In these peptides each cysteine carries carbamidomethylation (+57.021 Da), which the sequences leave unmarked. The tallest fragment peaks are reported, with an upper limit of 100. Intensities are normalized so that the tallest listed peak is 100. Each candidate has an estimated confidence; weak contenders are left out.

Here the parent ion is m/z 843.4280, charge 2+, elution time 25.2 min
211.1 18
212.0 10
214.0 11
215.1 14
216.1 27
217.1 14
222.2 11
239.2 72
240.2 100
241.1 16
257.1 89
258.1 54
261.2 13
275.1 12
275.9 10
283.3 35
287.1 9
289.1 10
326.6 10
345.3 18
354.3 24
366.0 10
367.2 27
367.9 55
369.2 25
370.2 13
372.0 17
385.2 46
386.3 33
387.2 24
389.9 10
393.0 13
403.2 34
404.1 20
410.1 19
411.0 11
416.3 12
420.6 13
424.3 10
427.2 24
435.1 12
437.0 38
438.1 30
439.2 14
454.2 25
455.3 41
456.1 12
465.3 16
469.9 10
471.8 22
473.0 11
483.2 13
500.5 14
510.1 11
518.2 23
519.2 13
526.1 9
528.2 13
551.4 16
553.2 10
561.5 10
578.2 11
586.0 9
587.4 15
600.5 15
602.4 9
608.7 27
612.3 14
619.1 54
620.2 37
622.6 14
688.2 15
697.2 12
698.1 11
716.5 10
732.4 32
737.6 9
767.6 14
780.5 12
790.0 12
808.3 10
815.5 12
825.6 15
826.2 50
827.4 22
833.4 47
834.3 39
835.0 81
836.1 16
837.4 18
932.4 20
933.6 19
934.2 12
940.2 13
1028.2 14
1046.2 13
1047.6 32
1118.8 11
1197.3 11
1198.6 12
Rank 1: QQQSPANVTLTDQQK 99%
Modifications: none; Bond coverage: 8 of 14; Protein: Uncharacterized protein YckD (yckD, P42402); Location: 30-44; Organism: Bacillus subtilis; Measured neutral mass: 1684.841 Da; Residues the ladder does not order: S4-N7, L10-T11, Q14-K15
Peaks accounted for: b2+ at 257.1, b2-H2O+ at 239.2, y7+ at 833.4, b3+ at 385.2, y3+ at 403.2, y6+ at 732.4, b3-H2O+ at 367.2, b4-H2O+ at 454.2, y4+ at 518.2, y8+ at 932.4, a6+ at 612.3, y2+ at 275.1

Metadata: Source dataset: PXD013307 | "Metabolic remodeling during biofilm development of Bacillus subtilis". This one is from Bacillus subtilis subsp. subtilis NCIB 3610 = ATCC 6051 = DSM 10. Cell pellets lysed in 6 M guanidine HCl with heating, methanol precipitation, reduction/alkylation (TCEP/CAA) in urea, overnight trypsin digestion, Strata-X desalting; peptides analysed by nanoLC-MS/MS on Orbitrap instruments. Protein digestion was performed with trypsin. Ions fragmented via HCD. Fragments were measured at unit resolution, so match them within 0.5 m/z.